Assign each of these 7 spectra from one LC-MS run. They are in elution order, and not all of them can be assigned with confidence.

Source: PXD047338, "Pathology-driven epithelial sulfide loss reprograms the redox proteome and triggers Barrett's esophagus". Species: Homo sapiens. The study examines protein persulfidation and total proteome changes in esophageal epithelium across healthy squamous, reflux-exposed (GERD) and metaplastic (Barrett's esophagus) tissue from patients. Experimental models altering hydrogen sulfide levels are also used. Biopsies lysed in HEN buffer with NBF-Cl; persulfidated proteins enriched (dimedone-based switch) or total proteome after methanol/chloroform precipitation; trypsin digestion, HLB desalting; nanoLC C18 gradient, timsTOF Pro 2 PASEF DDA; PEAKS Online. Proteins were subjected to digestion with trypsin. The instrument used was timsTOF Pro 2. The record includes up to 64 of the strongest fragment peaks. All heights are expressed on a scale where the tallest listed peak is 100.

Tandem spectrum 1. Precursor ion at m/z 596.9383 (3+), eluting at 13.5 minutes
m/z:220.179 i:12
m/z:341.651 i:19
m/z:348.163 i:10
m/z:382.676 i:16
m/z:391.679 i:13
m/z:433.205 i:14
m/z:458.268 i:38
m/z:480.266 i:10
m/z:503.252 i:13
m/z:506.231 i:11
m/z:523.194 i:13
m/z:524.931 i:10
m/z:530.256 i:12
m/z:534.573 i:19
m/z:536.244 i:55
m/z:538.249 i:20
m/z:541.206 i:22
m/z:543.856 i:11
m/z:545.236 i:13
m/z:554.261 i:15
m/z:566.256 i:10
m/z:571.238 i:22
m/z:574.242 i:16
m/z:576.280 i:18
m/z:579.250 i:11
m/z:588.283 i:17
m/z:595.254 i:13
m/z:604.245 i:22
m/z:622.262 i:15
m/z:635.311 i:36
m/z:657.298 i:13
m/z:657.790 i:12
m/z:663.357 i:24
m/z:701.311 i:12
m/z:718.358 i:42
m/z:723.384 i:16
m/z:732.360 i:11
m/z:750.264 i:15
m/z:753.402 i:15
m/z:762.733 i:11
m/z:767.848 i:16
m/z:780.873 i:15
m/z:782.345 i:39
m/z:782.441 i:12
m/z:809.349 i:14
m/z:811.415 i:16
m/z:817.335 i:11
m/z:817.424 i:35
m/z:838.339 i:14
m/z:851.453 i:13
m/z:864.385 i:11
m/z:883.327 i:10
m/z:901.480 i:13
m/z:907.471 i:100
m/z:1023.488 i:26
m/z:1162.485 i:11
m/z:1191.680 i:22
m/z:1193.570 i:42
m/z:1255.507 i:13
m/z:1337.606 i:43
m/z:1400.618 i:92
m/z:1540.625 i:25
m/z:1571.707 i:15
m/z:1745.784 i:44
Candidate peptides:
1. SSGRSGSM[Oxidation]DPSGAHPSVR at M+1 (prob. 0.60)
Peaks accounted for: 907.471 -> y9, 1400.618 -> y14, 458.268 -> y4, 723.384 -> y7, 657.298 -> y13²⁺, 817.335 -> b9-CH4SO

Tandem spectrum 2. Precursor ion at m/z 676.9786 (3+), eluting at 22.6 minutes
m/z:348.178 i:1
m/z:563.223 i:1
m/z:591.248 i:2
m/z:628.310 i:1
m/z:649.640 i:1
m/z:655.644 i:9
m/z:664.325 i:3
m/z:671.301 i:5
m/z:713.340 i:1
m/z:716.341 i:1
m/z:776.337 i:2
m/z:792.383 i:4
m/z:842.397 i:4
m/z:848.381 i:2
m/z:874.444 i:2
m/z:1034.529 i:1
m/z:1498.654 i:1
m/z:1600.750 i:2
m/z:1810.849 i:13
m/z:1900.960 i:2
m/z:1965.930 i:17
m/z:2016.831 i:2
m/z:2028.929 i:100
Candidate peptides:
1. AMKDEEKM[Dioxidation]ELQEM[Oxidation]QLK (prob. 0.10)
2. AMKDEEKM[Dioxidation]EIQEM[Oxidation]QLK (prob. 0.10)
3. AM[Dioxidation]KDEEKMELQEM[Oxidation]QLK (prob. 0.10)
Peaks accounted for (first sequence): 2028.929 -> prec, 655.644 -> prec-CH4SO³⁺, 671.301 -> prec-NH3³⁺, 792.383 -> y6, 664.325 -> y5, 1034.529 -> y8

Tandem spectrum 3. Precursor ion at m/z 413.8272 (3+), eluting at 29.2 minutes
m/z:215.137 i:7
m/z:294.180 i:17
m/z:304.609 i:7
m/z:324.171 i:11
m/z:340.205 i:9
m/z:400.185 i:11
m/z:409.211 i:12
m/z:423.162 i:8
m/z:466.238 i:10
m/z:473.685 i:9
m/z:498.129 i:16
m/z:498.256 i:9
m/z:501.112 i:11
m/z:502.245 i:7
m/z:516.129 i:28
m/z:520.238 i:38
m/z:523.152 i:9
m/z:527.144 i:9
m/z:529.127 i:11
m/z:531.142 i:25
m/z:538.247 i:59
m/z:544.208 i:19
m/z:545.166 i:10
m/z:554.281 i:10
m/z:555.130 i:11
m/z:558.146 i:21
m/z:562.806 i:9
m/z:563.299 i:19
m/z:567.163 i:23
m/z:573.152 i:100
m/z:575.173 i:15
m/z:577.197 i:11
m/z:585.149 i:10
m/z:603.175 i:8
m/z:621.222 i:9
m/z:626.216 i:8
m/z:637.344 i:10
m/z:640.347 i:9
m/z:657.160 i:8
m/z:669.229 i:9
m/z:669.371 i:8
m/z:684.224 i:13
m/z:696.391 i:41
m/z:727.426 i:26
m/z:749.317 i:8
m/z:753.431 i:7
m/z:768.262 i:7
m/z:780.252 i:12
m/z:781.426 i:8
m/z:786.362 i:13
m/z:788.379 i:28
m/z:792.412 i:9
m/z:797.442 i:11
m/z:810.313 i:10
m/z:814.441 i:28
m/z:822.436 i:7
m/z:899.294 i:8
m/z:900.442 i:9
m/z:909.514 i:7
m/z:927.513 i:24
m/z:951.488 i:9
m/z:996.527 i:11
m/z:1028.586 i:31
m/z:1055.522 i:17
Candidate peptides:
1. TM[Oxidation]QDSVEDFK plus an aluminium ion in place of three protons (+23.958 Da), site not determined (prob. 0.90)
Peaks accounted for: 538.247 -> y4, 520.238 -> y4-H2O, 516.129 -> b4, 294.180 -> y2, 498.129 -> b4-H2O, 575.173 -> a5, 684.224 -> b6-H2O, 409.211 -> y3, 585.149 -> b5-H2O, 423.162 -> y7-H2O²⁺, 603.175 -> b5

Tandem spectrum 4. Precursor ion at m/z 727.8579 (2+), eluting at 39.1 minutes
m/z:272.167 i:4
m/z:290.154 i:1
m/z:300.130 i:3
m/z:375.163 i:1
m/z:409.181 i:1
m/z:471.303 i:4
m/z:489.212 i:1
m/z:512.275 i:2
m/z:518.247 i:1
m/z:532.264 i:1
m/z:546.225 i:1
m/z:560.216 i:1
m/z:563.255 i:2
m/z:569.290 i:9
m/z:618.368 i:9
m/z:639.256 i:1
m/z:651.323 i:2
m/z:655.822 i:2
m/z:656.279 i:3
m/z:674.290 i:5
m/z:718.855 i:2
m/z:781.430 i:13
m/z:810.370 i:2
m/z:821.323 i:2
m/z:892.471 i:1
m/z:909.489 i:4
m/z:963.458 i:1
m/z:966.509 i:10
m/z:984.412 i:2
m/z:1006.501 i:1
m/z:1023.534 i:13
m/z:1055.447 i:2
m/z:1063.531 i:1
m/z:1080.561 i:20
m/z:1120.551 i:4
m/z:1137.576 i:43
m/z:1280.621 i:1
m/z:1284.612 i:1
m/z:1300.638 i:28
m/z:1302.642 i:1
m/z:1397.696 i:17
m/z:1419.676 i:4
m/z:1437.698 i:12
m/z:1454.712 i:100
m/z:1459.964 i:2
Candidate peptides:
1. GPYGGGGQYFAKPR (prob. 0.99)
Peaks accounted for: 1454.712 -> prec, 1137.576 -> y11, 1300.638 -> y12, 1080.561 -> y10, 1397.696 -> y13, 781.430 -> y6, 1023.534 -> y9, 966.509 -> y8, 618.368 -> y5, 569.290 -> y11²⁺, 674.290 -> b8, 471.303 -> y4, 272.167 -> y2, 1120.551 -> y11-NH3, 909.489 -> y7, 656.279 -> b8-H2O, 300.130 -> b3-H2O, 512.275 -> y9²⁺, 984.412 -> b10, 718.855 -> prec-H2O²⁺, 1055.447 -> b11, 1006.501 -> y9-NH3, 375.163 -> b4, 489.212 -> b6, 1063.531 -> y10-NH3, 532.264 -> y10-NH3²⁺, 290.154 -> a3, 892.471 -> y7-NH3, 1280.621 -> b13, 546.225 -> b7

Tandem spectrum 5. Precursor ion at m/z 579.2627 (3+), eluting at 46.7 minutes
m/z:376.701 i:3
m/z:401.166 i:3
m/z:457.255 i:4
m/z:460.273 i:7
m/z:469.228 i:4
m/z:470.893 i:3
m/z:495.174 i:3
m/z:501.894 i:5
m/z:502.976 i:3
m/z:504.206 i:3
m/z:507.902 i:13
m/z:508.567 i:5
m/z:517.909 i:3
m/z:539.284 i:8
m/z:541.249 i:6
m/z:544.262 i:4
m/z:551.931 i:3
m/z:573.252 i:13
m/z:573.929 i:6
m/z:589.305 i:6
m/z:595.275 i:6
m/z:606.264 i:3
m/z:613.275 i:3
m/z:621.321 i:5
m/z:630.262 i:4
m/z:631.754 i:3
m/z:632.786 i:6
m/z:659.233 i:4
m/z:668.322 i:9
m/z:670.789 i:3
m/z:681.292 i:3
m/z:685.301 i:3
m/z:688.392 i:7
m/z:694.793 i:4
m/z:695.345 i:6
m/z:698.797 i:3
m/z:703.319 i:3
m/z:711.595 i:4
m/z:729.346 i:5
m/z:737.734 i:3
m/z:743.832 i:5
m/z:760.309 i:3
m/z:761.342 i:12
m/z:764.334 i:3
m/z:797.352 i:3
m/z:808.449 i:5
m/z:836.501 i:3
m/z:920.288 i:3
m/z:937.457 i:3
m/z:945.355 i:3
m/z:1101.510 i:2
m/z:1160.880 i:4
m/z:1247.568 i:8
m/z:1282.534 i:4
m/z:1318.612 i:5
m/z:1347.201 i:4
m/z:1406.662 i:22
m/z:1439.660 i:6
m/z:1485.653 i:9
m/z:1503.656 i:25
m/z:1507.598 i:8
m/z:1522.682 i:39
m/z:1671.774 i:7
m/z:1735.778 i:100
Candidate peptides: unidentified

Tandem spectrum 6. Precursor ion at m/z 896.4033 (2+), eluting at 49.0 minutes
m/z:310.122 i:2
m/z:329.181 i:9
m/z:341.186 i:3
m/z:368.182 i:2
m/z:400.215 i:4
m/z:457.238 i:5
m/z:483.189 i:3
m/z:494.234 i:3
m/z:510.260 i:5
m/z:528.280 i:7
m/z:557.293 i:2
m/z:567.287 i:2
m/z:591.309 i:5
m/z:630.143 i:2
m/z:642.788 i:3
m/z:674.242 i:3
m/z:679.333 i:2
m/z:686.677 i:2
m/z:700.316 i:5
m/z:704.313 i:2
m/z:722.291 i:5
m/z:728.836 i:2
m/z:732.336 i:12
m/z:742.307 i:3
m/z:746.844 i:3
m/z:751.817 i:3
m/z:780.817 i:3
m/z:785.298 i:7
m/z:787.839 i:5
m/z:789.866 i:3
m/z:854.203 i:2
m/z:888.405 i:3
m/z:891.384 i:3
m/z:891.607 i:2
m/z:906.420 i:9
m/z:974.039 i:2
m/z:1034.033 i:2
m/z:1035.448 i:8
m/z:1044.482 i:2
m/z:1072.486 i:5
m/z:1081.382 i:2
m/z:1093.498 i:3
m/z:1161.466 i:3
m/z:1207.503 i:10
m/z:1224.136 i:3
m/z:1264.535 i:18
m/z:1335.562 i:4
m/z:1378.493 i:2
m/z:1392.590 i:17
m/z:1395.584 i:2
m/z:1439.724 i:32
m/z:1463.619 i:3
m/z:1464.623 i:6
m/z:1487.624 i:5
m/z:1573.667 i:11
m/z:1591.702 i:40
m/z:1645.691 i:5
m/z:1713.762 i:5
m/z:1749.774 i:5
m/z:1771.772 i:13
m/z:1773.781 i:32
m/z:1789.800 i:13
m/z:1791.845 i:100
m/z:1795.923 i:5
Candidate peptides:
1. SIQAGAGDGEWEESEVK (prob. 0.99)
Peaks accounted for: 1591.702 -> y15, 1264.535 -> y11, 1392.590 -> y13, 1573.667 -> y15-H2O, 1207.503 -> y10, 906.420 -> y7, 329.181 -> b3, 1035.448 -> y8, 528.280 -> b6, 1464.623 -> y14 iso1, 591.309 -> y5, 700.316 -> b8, 1072.486 -> b11, 787.839 -> y15-NH3²⁺, 510.260 -> b6-H2O, 457.238 -> b5, 1645.691 -> b16, 400.215 -> b4, 1335.562 -> y12, 1463.619 -> y14, 888.405 -> y7-H2O, 567.287 -> b7-H2O

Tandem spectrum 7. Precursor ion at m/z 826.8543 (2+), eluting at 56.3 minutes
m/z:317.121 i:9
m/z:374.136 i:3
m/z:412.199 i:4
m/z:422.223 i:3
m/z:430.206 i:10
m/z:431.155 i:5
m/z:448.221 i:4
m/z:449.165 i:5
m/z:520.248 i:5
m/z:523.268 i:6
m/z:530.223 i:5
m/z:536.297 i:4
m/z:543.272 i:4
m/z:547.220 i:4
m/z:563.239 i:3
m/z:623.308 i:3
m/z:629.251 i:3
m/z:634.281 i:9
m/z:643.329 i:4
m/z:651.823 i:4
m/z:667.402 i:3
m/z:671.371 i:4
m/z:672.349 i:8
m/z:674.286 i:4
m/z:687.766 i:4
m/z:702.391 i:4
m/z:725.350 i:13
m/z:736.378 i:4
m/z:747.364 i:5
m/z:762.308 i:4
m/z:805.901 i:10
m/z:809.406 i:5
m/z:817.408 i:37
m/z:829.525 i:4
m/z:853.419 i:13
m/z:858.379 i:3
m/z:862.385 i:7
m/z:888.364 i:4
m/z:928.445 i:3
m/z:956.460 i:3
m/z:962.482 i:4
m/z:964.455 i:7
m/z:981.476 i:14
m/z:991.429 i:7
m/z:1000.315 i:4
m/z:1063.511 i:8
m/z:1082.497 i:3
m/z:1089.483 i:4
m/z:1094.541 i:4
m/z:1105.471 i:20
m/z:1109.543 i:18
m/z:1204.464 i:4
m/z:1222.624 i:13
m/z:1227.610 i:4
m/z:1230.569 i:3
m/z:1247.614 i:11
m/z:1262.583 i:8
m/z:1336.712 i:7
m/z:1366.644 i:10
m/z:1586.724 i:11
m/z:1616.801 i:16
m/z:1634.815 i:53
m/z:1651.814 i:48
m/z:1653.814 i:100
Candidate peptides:
1. EDFGVNEDLADSDAR (prob. 0.90)
Peaks accounted for: 1105.471 -> y10, 430.206 -> y4-H2O, 634.281 -> y6, 991.429 -> y9, 862.385 -> y8, 449.165 -> b4, 530.223 -> b5-H2O, 747.364 -> y7, 431.155 -> b4-H2O, 374.136 -> b3-H2O, 563.239 -> y5